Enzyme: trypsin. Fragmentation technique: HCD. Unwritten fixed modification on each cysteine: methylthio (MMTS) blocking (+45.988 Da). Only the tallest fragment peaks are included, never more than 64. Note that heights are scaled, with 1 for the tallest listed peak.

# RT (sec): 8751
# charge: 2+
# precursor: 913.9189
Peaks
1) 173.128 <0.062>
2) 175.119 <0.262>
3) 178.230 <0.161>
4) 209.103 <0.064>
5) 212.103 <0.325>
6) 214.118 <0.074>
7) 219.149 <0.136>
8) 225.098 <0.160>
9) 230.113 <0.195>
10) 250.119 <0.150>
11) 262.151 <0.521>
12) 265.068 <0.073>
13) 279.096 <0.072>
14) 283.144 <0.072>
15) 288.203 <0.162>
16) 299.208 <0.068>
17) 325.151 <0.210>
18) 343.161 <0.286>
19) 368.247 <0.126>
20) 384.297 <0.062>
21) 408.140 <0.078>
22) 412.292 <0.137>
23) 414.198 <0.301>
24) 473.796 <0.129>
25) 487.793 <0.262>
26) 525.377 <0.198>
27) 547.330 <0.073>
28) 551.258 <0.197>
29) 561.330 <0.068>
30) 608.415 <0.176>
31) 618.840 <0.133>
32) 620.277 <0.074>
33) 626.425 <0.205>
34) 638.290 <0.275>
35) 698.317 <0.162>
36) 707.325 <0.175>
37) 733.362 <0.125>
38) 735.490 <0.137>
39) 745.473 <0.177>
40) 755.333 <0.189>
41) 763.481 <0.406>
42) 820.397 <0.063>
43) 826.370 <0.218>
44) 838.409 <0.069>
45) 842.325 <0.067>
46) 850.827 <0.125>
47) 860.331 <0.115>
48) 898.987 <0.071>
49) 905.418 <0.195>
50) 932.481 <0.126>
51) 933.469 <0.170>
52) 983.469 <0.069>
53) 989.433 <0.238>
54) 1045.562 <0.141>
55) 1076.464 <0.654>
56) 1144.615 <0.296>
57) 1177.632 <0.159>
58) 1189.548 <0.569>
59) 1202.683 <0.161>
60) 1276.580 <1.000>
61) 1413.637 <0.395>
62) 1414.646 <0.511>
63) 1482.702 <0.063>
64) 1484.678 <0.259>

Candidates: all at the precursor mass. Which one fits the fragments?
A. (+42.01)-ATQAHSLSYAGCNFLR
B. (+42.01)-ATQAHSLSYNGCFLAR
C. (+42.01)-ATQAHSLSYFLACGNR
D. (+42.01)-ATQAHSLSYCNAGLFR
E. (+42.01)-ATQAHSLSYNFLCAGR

A, sequence (+42.01)-ATQAHSLSYAGCNFLR.

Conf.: 99%
Fragment assignments: 175.12 is y1; 209.10 is AH internal; 212.10 is TQ-H2O internal; 225.10 is HS internal; 230.11 is TQ internal; 288.20 is y2; 325.15 is b3-H2O; 343.16 is b3; 414.20 is b4; 551.26 is b5; 620.28 is b6-H2O; 638.29 is b6; 698.32 is y5; 707.33 is y12(2+); 733.36 is b7-H2O; 755.33 is y6; 820.40 is b8-H2O; 826.37 is y7; 838.41 is b8; 989.43 is y8; 1076.46 is y9; 1189.55 is y10; 1276.58 is y11; 1413.64 is y12; 1414.65 is y12+i; 1484.68 is y13